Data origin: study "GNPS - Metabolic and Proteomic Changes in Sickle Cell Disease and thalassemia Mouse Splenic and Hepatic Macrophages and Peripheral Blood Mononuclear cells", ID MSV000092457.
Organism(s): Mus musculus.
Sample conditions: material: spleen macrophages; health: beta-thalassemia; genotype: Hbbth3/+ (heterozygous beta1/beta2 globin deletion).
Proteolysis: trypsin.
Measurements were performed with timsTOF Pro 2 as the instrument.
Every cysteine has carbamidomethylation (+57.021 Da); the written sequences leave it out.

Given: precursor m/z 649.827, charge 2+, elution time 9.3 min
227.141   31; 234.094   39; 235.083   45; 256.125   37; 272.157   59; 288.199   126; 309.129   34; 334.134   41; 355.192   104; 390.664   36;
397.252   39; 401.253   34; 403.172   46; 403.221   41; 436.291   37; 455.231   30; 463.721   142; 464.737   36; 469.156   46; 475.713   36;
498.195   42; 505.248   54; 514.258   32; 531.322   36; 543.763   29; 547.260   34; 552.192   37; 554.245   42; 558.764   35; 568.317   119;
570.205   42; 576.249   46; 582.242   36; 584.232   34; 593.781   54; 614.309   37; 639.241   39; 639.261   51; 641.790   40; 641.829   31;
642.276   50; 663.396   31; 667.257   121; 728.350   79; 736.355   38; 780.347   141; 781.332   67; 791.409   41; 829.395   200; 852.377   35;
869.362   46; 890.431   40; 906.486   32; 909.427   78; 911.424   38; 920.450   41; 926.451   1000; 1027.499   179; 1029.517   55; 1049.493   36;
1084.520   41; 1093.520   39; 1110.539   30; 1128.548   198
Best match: AVTTPTCGNHIK, confident
Explained intensity: 56%
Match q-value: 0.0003
Stretches of unproven order: G8-N9, H10-K12
Peak labels:
272.157: b3
309.129: int GNH
355.192: b4-18
397.252: y3
463.721: y8(2+)
469.156: int CGNH
505.248: y9-18(2+)
514.258: y9(2+)
568.317: y5
614.309: y11(2+)
667.257: int PTCGNH
728.350: y6
829.395: y7
909.427: y8-17
926.451: y8
1027.499: y9
1110.539: y10-18
1128.548: y10
Likely co-fragmented peptide: NHEEEMKDLR, charge 2, m/z 650.80; its peaks: y4 531.322, y6 791.409, y7 920.450, y8 1049.493